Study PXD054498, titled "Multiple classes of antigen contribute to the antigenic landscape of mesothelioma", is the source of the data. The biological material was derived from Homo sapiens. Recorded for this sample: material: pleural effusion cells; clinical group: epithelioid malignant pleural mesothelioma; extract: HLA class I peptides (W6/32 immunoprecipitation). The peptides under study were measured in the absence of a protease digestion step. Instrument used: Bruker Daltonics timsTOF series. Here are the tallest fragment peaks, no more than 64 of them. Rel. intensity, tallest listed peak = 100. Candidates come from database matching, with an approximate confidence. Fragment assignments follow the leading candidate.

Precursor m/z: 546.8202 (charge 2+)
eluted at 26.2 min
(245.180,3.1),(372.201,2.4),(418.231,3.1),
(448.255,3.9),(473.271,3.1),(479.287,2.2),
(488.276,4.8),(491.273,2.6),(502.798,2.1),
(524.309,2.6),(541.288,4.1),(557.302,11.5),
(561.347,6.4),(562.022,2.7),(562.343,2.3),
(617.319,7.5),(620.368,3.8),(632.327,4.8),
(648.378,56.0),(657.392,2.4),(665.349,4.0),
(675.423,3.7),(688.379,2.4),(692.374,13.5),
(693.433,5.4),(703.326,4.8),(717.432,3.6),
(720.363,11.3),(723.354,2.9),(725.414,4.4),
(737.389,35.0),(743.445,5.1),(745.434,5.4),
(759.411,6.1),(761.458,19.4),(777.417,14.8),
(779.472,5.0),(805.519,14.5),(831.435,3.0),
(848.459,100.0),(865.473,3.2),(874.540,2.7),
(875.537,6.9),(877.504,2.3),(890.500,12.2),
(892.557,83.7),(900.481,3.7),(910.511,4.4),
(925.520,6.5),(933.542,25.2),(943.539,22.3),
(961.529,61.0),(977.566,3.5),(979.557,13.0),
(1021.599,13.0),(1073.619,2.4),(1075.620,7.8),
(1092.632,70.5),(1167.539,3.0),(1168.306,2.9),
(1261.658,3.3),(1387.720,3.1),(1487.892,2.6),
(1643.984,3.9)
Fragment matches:
805.519,y6
892.557,y7
1021.599,y8
557.302,b5
720.363,b6
848.459,b7
675.423,y5-NH3
874.540,y7-H2O
875.537,y7-NH3
831.435,b7-NH3
943.539,b8-H2O
692.374,a6
1092.632,parent
561.347,internal LRYK
562.343,internal LRYK 13C
Proposed peptides:
  AESLRYKLL (confidence 0.99)
Elemental formula: C50H85N13O14 | Calculated monoisotopic mass: 1091.6339 Da | Precursor error: -7.4 ppm | Explained intensity: 48% | Bonds covered: 6 of 8 | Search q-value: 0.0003 | Protein: Small ribosomal subunit protein uS3 (RPS3, P23396) | Residues: 102-110 | Organism: Homo sapiens | Order taken from the database: L4-R5